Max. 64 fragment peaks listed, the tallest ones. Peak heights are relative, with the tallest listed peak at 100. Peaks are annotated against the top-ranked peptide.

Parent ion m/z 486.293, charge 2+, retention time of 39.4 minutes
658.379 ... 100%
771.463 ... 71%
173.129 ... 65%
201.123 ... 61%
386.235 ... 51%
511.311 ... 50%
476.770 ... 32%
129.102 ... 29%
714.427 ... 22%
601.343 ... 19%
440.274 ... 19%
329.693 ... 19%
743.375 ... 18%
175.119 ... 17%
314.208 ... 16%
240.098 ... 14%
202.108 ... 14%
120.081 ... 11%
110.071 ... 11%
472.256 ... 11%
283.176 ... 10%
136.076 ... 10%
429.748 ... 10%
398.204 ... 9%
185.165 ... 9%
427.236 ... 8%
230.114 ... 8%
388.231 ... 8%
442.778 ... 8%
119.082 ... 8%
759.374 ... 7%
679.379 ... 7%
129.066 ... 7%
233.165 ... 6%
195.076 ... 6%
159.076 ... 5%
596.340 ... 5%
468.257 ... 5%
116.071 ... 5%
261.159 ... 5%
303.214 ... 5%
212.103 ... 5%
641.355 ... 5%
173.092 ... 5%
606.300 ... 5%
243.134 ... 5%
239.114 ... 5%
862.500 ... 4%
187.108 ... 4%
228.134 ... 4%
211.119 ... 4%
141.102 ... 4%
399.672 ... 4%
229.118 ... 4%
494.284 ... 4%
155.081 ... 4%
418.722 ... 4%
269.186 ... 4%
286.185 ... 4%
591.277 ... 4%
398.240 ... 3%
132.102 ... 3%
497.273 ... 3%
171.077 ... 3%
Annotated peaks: y(1) +R at 175.119, y(2) +K at 303.214, y(3) +H at 440.274, y(4) +A at 511.311, y(5) +F at 658.379, y(5)++ at 329.693, y(6) +L at 771.463, y(6)++ at 386.235, y(7)++ +L at 442.778, b(2) +SL at 201.123, b(3) +L at 314.208, y(2)-NH3 at 286.185, y(4)-NH3 at 494.284, y(5)-NH3 at 641.355, a(2) at 173.129, internal-LF-CO at 233.165, internal-LF at 261.159, imm H at 110.071, imm F at 120.081
Top hit: SLLFAHKR [firm]
Modified residues: none
Explained intensity: 59%
Bond coverage: 7 of 7
Precursor neutral mass: 970.571 Da
Residues the ladder does not order: none

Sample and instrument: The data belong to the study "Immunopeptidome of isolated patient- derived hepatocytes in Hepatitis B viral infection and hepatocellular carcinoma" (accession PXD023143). The sample was sourced from Homo sapiens. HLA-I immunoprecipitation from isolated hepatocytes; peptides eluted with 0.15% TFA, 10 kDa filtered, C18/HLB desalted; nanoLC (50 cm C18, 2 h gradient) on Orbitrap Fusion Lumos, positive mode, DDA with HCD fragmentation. Sample conditions: extract: HLA-I bound peptides (immunoprecipitation). No protease digestion was performed before the peptides were measured. Instrument used: Orbitrap Fusion Lumos. Fragmentation used: HCD.